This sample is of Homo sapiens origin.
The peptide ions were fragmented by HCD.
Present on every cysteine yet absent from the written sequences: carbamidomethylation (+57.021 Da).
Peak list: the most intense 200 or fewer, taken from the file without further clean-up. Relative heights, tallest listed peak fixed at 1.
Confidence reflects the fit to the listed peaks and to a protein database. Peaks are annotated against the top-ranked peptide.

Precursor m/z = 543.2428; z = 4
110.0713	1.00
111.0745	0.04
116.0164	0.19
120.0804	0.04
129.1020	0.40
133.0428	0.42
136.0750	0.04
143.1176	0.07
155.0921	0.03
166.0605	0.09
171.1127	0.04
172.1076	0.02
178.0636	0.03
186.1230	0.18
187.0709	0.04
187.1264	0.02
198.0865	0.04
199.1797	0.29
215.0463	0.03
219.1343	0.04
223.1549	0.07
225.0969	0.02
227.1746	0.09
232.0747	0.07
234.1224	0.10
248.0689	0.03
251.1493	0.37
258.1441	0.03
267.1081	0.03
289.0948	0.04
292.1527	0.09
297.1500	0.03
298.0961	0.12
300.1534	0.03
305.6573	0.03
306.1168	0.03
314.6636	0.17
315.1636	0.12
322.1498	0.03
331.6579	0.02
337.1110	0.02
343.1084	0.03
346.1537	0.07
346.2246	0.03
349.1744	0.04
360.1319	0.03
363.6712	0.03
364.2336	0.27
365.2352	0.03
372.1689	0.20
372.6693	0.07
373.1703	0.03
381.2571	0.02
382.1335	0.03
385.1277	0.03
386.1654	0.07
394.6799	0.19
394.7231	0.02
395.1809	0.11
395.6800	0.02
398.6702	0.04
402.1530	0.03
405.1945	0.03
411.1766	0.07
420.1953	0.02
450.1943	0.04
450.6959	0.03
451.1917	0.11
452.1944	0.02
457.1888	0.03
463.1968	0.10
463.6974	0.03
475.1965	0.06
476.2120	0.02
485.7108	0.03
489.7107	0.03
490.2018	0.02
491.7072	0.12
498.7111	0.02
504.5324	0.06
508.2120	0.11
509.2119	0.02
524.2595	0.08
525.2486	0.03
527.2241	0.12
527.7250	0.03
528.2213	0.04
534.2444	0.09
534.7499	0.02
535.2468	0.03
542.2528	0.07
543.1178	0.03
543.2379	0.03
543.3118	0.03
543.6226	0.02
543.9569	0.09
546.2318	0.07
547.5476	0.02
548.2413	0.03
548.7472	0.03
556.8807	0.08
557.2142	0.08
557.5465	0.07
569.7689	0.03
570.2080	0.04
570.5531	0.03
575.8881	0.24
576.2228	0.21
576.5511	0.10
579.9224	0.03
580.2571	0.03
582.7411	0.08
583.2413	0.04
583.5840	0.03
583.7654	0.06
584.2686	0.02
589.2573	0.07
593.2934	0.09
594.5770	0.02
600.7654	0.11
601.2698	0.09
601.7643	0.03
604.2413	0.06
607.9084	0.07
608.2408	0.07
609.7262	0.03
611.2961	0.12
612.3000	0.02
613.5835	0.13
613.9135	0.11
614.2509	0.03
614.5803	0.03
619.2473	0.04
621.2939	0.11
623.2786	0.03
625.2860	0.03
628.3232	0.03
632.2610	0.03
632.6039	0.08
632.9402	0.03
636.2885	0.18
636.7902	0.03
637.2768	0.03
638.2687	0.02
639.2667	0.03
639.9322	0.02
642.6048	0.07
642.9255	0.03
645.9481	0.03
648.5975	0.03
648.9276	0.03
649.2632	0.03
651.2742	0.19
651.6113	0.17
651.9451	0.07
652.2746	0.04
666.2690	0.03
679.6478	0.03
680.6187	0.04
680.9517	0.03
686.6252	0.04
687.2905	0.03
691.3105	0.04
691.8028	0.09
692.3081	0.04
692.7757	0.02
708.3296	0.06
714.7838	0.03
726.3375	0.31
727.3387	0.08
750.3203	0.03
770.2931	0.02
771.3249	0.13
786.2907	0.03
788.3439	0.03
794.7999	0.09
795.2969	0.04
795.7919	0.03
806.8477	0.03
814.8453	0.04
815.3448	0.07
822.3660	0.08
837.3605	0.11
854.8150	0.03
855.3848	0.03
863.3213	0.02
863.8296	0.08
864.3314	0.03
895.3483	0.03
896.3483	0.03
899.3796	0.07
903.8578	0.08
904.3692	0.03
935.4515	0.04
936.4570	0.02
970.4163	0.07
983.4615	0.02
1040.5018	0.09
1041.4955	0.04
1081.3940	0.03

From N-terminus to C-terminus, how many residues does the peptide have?
Length: 19 residues.

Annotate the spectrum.
y2+ 219.1343 | y4+ 405.1945 | y7+ 726.3375 | y7++ 363.6712 | y8+ 855.3848 | y9+ 983.4615 | y10+ 1040.5018 | y11++ 600.7654 | y12++ 636.2885 | y16++ 903.8578 | y17+++ 648.5975 | b2+ 227.1746 | b3+ 364.2336 | b4+ 524.2595 | b5+ 611.2961 | b6+ 771.3249 | b6++ 386.1654 | b7+ 899.3796 | b7++ 450.1943 | b8+ 970.4163 | b8++ 485.7108 | b14++ 814.8453 | b15+++ 589.2573 | b16+++ 632.2610 | b17+++ 651.2742 | y3-H2O+ 258.1441 | y7-H2O+ 708.3296 | y8-H2O+ 837.3605 | y13-H2O++ 691.3105 | y13-NH3++ 691.8028 | y16-NH3++ 895.3483 | b3-H2O+ 346.2246 | b5-H2O++ 297.1500 | a2+ 199.1797 | parent++++ 543.2379 | internal-ACG 289.0948 | internal-EGL 300.1534 | internal-GKE 315.1636 | internal-PSH 322.1498 | internal-CGK 346.1537 | internal-CQA 360.1319 | internal-HCS 385.1277 | internal-LHC 411.1766 | internal-EPSH 451.1917 | internal-CGKE 475.1965 | internal-PSHEG 508.2120 | internal-PSHEGL 621.2939 | immonium H 110.0713 | immonium C(cam) 133.0428 | immonium H iso1 111.0745 | b3+ iso1 365.2352 | b7++ iso1 450.6959 | internal-EPSH iso1 452.1944 | internal-PSHEG iso1 509.2119 | y11++ iso1 601.2698 | b5+ iso1 612.3000 | y12++ iso1 636.7902 | y17+++ iso1 648.9276 | y17+++ iso2 649.2632 | b17+++ iso1 651.6113 | b17+++ iso2 651.9451 | b17+++ iso3 652.2746 | y13-NH3++ iso1 692.3081 | y7+ iso1 727.3387 | b14++ iso1 815.3448

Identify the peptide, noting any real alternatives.
ILHCSCQACGKEPSHEGLS
Confidence: very strong

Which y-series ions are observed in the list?
y2, y4, y7, y8, y9, y10, y11, y12, y16 and y17.

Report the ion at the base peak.
The peak at m/z 110.0713 is assigned to immonium H, which represents the immonium ion of histidine.